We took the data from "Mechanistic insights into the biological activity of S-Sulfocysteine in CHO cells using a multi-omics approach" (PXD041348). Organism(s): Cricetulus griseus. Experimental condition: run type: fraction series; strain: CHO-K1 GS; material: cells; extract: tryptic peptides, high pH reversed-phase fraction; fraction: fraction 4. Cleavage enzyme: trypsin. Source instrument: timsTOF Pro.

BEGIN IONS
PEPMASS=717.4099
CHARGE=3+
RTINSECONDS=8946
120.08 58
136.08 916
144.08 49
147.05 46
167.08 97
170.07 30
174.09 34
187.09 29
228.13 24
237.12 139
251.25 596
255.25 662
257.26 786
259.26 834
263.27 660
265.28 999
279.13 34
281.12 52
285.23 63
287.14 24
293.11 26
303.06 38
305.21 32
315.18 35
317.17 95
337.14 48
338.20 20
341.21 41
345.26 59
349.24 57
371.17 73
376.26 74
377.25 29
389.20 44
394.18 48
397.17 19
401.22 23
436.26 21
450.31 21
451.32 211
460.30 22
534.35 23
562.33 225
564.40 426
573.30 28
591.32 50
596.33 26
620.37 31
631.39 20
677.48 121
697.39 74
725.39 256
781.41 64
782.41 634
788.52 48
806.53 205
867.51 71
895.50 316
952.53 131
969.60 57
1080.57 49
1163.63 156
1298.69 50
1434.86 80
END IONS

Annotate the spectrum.
* 451.32 = y1
* 564.40 = y2
* 677.48 = y3
* 806.53 = y4
* 969.60 = y5
* 376.26 = b1
* 562.33 = b2
* 725.39 = b3
* 782.41 = b4
* 895.50 = b5
* 952.53 = b6
* 1080.57 = b7
* 788.52 = y4-H2O
* 1163.63 = b8-H2O
* 697.39 = a3
* 867.51 = a5
* 287.14 = int(GQT)
* 136.08 = immonium Y
* 305.21 = intact tag

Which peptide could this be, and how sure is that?
(tmtpro)-AWYGLGQTYEILK(tmtpro) [0.99]

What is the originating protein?
Cyclosome subunit 8 (I79_009149, G3HEZ7), residues 472 to 484 (shared; other genes: 3).

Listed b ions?
b1, b2, b3, b4, b5, b6 and b7.

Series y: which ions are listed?
y1, y2, y3, y4 and y5.